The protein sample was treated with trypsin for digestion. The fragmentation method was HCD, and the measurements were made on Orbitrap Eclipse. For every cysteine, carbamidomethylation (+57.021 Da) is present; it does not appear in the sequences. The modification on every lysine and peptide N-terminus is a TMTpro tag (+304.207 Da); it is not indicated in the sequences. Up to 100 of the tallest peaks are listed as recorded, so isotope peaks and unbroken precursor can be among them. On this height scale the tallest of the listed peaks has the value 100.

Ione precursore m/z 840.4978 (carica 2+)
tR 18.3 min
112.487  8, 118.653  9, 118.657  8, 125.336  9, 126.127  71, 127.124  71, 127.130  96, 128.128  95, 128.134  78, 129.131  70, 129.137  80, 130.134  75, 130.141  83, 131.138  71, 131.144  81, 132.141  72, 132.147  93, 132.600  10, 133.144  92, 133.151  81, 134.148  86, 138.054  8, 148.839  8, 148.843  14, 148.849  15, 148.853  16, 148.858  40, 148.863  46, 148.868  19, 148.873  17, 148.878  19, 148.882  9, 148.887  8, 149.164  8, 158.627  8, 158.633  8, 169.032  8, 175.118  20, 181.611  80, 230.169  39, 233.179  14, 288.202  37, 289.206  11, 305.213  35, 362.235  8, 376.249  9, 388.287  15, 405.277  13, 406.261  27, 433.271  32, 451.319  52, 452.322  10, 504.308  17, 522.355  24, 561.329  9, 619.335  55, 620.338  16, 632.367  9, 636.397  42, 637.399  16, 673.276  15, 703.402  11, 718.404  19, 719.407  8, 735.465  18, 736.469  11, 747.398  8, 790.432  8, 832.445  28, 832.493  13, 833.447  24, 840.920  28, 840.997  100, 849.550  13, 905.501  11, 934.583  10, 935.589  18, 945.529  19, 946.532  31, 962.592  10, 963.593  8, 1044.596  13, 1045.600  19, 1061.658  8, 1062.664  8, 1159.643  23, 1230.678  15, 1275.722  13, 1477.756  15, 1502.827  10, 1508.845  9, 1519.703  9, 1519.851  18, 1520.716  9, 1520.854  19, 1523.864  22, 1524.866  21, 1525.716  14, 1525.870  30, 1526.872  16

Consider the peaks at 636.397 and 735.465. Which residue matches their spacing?
Gap: 99.068 | Match: valine (V) | Residue mass: 99.068

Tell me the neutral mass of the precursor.
1678.981 Da, i.e. (m/z − 1.00728) × 2.

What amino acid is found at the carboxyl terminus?
The residue is lysine (K).

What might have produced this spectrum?
1) QADVNLVNAK [very high, 99%]

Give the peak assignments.
| m/z | ion |
|---|---|
| 451.319 | y1+ |
| 522.355 | y2+ |
| 636.397 | y3+ |
| 735.465 | y4+ |
| 962.592 | y6+ |
| 1061.658 | y7+ |
| 433.271 | b1+ |
| 504.308 | b2+ |
| 619.335 | b3+ |
| 718.404 | b4+ |
| 832.445 | b5+ |
| 945.529 | b6+ |
| 1044.596 | b7+ |
| 405.277 | a1+ |
| 305.213 | whole tag |
| 126.127 | tag reporter |
| 127.124 | tag reporter |
| 127.130 | tag reporter |
| 128.128 | tag reporter |
| 128.134 | tag reporter |
| 129.131 | tag reporter |
| 129.137 | tag reporter |
| 130.134 | tag reporter |
| 130.141 | tag reporter |
| 131.138 | tag reporter |
| 131.144 | tag reporter |
| 132.141 | tag reporter |
| 132.147 | tag reporter |
| 133.144 | tag reporter |
| 133.151 | tag reporter |
| 134.148 | tag reporter |
| 452.322 | y1+ M+1 |
| 620.338 | b3+ M+1 |
| 637.399 | y3+ M+1 |
| 719.407 | b4+ M+1 |
| 736.469 | y4+ M+1 |
| 833.447 | b5+ M+1 |
| 963.593 | y6+ M+1 |
| 1062.664 | y7+ M+1 |

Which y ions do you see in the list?
y1, y2, y3, y4, y6 and y7.

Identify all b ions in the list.
b1, b2, b3, b4, b5, b6 and b7.